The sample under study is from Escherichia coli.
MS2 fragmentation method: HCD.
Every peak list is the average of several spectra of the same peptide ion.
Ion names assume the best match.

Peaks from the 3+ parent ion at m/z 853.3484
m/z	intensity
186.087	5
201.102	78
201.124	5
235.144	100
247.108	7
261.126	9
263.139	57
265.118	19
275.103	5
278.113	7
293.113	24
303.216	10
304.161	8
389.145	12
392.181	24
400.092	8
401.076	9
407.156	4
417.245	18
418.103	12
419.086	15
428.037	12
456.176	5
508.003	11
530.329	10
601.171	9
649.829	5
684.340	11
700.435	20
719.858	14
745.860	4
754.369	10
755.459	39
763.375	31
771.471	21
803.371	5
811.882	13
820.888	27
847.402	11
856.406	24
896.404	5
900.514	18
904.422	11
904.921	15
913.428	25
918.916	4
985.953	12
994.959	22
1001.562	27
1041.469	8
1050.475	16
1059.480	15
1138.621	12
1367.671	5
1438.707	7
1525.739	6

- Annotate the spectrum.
  304.161 is y2 +ER; 417.245 is y3 +L; 530.329 is y4 +I; 700.435 is y6 +GL; 771.471 is y7 +A; 900.514 is y8 +E; 1001.562 is y9 +T; 1138.621 is y10 +H; 649.829 is y11^2 +C[Carbamidomethyl]; 263.139 is b2 +VY; 392.181 is b3 +E; 1367.671 is y12-98; 684.340 is y12-98^2; 1438.707 is y13-98; 719.858 is y13-98^2; 1525.739 is y14-98; 763.375 is y14-98^2; 820.888 is y15-98^2; 856.406 is y16-98^2; 913.428 is y17-98^2; 235.144 is a2; 186.087 is internal NA; 265.118 is internal YE-28; 275.103 is internal YE-18; 293.113 is internal YE

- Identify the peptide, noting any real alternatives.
  VYEY[Phospho]NADSAS[Phospho]C[Carbamidomethyl]HTEAGLILER - fairly high, 90%; or VY[Phospho]EYNADSAS[Phospho]C[Carbamidomethyl]HTEAGLILER - very low, 10%
These differ only in where the modification sits.

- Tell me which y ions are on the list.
  y2, y3, y4, y6, y7, y8, y9, y10 and y11.

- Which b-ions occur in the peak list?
  b2 and b3.

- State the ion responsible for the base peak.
  m/z 235.144 is a2: the first 2 residues (VY), charge 1+, minus CO.

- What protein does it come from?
  Bifunctional glutathionylspermidine synthetase/amidase (gss, P0AES0), residues 328 to 348.